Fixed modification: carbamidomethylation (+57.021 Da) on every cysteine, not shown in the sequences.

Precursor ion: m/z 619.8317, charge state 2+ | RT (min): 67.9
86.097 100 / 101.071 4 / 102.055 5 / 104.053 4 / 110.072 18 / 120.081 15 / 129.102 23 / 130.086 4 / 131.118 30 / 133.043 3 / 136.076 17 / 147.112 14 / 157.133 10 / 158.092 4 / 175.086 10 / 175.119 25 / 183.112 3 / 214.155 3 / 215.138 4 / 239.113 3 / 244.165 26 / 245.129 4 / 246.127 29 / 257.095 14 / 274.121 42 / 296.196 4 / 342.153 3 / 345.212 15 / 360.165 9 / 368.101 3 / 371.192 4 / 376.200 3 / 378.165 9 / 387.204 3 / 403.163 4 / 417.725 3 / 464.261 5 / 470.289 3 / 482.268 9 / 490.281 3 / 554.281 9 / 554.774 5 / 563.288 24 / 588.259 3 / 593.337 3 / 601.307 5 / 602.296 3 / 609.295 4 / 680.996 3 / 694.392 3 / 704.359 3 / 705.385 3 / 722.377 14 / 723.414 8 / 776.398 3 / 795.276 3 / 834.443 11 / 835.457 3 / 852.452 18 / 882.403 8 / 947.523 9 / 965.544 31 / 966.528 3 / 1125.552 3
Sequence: ICLEQLHTPK
Probability correct: 99%
Calculated mass: 1237.6489 Da; Share of listed intensity explained: 63%; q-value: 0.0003; Protein's organism: Mus musculus
Explained peaks:
- y1, 147.11
- y2, 244.17
- y3, 345.21
- y4, 482.27
- y6, 723.41
- y7, 852.45
- y8, 965.54
- y9 2+, 563.29
- b2, 274.12
- b3, 387.20
- y1-H2O, 129.10
- y1-NH3, 130.09
- y4-H2O, 464.26
- y7-H2O, 834.44
- y7-H2O 2+, 417.73
- y8-H2O, 947.52
- y9-H2O 2+, 554.28
- y9-NH3 2+, 554.77
- a2, 246.13
- int HT, 239.11
- int LEQ, 371.19
- int CLE, 403.16
- Imm-L/I, 86.10
- Imm-Q, 101.07
- Imm-E, 102.06
- Imm-H, 110.07
- Imm-C(cam), 133.04

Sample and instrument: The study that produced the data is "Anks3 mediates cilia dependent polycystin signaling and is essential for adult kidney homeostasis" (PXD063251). The biological source of the sample is Mus musculus. Anti-Anks3 immunoprecipitation with Protein G magnetic beads; SDS-PAGE, 75 kDa band excised, in-gel reduction, alkylation and trypsin digestion; nanoACQUITY C18 nanoLC, Orbitrap HCD MS/MS, label-free quantitation, triplicate injections. Sample details: strain: Pkd1 flox/flox; Pax8rtTA; TetOCre; material: primary kidney cell culture; extract: anti-Anks3 immunoprecipitate, 75 kDa gel band. Cleaved with trypsin. Instrument = Q Exactive Plus.